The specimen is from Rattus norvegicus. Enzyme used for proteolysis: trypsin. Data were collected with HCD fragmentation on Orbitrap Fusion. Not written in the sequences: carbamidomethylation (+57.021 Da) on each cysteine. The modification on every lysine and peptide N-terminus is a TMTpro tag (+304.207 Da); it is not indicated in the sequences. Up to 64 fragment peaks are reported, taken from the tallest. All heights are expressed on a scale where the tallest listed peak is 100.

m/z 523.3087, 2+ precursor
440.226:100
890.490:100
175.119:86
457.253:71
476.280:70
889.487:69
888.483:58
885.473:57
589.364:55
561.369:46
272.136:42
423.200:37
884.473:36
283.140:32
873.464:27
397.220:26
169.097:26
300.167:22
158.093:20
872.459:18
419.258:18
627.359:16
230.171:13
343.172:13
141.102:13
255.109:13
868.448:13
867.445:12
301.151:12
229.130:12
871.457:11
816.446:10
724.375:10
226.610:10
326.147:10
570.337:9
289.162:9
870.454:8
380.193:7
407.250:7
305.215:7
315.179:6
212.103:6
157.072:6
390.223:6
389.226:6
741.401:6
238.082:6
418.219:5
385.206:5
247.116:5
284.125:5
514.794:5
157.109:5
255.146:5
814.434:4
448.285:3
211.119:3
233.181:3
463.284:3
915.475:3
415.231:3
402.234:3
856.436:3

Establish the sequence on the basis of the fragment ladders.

The precursor ion at m/z 523.3087 carries charge 2+, so its neutral mass is 1044.603 Da.

Stepping through the y ions from the C-terminus, beginning from water plus a proton (19.018):
y1 175.119: +156.101 = R
y2 289.162: +114.043 = N
y4 457.253: +168.091 = possibly A + P (order not shown)
y5 570.337: +113.084 = L/I
y6 627.359: +57.022 = G
Remaining mass between the last y ion and MH+: 418.25 = N with the terminal +304.21

b-ion series, N-terminus onward, starting at 1.007 (a proton):
b1 419.258: +418.251 = N with the terminal +304.21
b2 476.280: +57.022 = G
b3 589.364: +113.084 = L/I

Reading, N- to C-terminus: NGL<168.091>NR (unresolved stretches are given as masses). I and L are not distinguished.

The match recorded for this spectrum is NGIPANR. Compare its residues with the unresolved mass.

PA accounts for the 168.091 gap (calc. 168.090).
The whole peptide comes to 1044.600 Da, against 1044.603 measured.

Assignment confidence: confident, 98%
Marked peaks: 141.102 (internal PA-CO), 157.109 (y1-H2O), 158.093 (y1-NH3), 169.097 (internal PA), 175.119 (y1), 229.130 (y4^2), 272.136 (y2-NH3), 283.140 (internal PAN), 289.162 (y2), 305.215 (whole tag), 343.172 (y3-NH3), 419.258 (b1), 440.226 (y4-NH3), 448.285 (a2), 457.253 (y4), 476.280 (b2), 514.794 (precursor-NH3^2), 561.369 (a3), 570.337 (y5), 589.364 (b3), 627.359 (y6)